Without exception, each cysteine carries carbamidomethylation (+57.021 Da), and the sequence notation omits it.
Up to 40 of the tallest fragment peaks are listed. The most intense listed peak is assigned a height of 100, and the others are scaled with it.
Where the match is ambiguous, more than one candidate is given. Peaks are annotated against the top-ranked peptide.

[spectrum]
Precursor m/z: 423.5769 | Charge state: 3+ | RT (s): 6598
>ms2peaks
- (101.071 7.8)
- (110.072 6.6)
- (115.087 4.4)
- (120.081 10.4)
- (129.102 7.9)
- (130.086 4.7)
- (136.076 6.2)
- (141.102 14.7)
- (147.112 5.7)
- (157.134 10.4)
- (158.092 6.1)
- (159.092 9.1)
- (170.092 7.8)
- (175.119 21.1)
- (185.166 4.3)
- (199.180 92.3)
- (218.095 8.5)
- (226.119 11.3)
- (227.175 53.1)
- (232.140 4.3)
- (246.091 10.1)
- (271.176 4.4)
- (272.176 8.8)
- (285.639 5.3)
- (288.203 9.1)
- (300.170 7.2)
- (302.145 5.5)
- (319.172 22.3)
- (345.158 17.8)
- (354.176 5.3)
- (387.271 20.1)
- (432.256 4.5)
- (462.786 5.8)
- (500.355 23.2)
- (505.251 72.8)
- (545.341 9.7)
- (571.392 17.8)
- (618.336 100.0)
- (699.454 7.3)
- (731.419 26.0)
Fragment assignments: 500.36 [y4], 175.12 [y1], 387.27 [y3], 345.16 [b3], 571.39 [y5], 246.09 [b2], 288.20 [y2], 218.10 [a2], 101.07 [imm(Q)], 699.45 [y6], 158.09 [y1-NH3], 462.79 [y8^2], 354.18 [int(PQQ)], 271.18 [y2-NH3]
Best hit: NMVPQQALVIR
Chance of being right: 0.99
PTMs: none
Molecular formula: C55H97N17O15S
Calculated mass: 1267.7071 Da
Precursor error: +1.4 ppm
Explained intensity: 24%
Backbone bonds with an ion: 8 of 10

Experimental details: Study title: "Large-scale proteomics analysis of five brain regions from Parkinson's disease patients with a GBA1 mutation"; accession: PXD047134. This one is from Homo sapiens. Experimental condition: material: brain tissue; clinical group: control. The protein sample was treated with trypsin for digestion. The instrument was Q Exactive HF, and the fragmentation method was HCD.